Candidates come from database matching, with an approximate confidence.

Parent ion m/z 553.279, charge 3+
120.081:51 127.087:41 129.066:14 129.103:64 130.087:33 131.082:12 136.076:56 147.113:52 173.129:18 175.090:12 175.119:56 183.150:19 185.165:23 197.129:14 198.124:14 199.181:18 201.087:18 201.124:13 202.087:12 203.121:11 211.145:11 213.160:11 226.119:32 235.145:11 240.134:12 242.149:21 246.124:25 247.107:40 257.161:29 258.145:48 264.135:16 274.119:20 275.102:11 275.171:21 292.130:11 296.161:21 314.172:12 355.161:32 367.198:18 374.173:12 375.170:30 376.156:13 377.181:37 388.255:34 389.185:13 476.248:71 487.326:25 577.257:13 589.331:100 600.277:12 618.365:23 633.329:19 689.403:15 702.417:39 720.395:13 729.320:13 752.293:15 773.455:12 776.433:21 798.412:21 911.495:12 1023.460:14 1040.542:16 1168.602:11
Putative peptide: QYTPQEISAMVLQK with a sodium ion in place of a proton (+21.982 Da) (unlocalised)
Confidence: high
Interpreted peaks: 147.113 (y1); 275.171 (y2); 388.255 (y3); 487.326 (y4); 618.365 (y5); 689.403 (y6); 776.433 (y7); 1040.542 (y9); 1168.602 (y10); 633.329 (y11++); 292.130 (b2); 129.103 (y1-H2O); 130.087 (y1-NH3); 257.161 (y2-H2O); 258.145 (y2-NH3); 274.119 (b2-H2O); 275.102 (b2-NH3); 375.170 (b3-H2O); 600.277 (b5-H2O); 752.293 (b6-NH3); 264.135 (a2); 389.185 (internal SAMV); 577.257 (internal PQE(na)IS); 136.076 (immonium Y)

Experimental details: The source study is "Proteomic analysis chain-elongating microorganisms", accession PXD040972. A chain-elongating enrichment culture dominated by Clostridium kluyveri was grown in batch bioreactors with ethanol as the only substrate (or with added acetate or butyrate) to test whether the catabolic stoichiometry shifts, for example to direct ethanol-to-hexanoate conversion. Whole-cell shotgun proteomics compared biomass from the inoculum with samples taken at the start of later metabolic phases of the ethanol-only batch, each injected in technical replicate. Conditions of this sample: organism: Clostridium kluyveri-dominated enrichment culture; material: cell pellet; medium: mineral medium. The proteins underwent trypsin digestion. Fragment spectra were generated by HCD and measured on Q Exactive.